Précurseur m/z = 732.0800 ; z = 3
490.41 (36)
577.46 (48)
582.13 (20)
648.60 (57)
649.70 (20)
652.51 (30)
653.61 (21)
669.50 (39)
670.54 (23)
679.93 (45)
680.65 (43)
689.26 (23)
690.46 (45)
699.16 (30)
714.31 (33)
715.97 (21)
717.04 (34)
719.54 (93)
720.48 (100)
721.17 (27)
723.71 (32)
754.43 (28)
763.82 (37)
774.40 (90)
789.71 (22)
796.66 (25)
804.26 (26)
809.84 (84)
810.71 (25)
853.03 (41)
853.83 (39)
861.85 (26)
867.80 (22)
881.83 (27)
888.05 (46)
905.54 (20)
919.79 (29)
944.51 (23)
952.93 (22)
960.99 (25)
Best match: VGSVVNLPPWILTVAASSIDR
Reliability: 90%
Modified residues: none | Monoisotopic mass: 2193.2158 Da | Mass error: +1.1 ppm | Intensity explained: 42% | Bond coverage: 7 of 20 | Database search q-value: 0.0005 | Stretches of unproven order: V1-L7, P8-I11, L12-T13, S18-R21
Interpreted peaks: {"y7": 719.54, "b15++": 774.40, "b16++": 809.84, "y6": 648.60, "y5": 577.46, "b17++": 853.03, "b7": 669.50, "y14++": 763.82, "y4": 490.41, "b7-NH3": 652.51, "b13++": 689.26, "b11++": 582.13, "y6 M+1": 649.70}

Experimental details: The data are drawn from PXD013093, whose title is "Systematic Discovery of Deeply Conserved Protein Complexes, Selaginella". Derived from Selaginella moellendorffii. Recorded for this sample: run type: fraction series; material: green tissue; extract: native protein extract, size exclusion chromatography; fraction: SEC fraction 23. Digest: trypsin. Acquired on Orbitrap Fusion Lumos. MS2 resolution: low (0.5 m/z tolerance).